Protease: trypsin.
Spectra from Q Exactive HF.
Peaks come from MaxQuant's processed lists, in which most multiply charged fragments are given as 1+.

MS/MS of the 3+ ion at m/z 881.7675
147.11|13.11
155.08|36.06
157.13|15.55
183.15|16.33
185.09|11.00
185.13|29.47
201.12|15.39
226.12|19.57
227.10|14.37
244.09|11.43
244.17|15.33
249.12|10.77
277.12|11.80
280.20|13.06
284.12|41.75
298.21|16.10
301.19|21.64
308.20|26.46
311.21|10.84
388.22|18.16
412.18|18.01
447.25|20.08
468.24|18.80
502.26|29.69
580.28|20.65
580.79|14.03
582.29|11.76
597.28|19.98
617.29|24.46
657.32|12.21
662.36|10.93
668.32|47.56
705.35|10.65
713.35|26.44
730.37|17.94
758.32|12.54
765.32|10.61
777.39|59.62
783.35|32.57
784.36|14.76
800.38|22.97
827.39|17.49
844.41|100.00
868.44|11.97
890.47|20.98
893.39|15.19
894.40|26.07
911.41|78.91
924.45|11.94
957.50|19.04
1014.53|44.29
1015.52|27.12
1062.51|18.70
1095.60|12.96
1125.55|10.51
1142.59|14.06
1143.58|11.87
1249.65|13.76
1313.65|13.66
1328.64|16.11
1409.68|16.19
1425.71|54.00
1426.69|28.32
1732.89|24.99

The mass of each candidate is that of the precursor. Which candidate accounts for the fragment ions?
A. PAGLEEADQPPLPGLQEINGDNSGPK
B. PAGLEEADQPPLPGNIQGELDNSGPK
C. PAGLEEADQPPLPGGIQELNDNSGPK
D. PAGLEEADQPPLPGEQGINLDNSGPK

PAGLEEADQPPLPGEQGINLDNSGPK (D). Series b and y, matched ions: 16 for A, 17 for B, 17 for C and 21 for D.

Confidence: secure, 99%
Peak assignments: y1 +K 147.11 | y2 +P 244.17 | y3 +G 301.19 | y4 +S 388.22 | y5 +N 502.26 | y6 +D 617.29 | y7 +L 730.37 | y8 +N 844.41 | y9 +I 957.50 | y10 +G 1014.53 | y11 +Q 1142.59 | y13 +GE 1328.64 | y14 +P 1425.71 | y14++ 713.35 | y17 +PPL 1732.89 | b3 +PAG 226.12 | b5 +LE 468.24 | b6 +E 597.28 | b7 +A 668.32 | b8 +D 783.35 | b9 +Q 911.41 | y8-NH3 827.39 | y11-NH3 1125.55 | b9-H2O 893.39 | b9-NH3 894.40 | int(PG) 155.08 | int(DQ) 244.09 | int(PGE) 284.12 | int(PPL) 308.20 | int(ADQP) 412.18 | int(PGEQGI) 582.29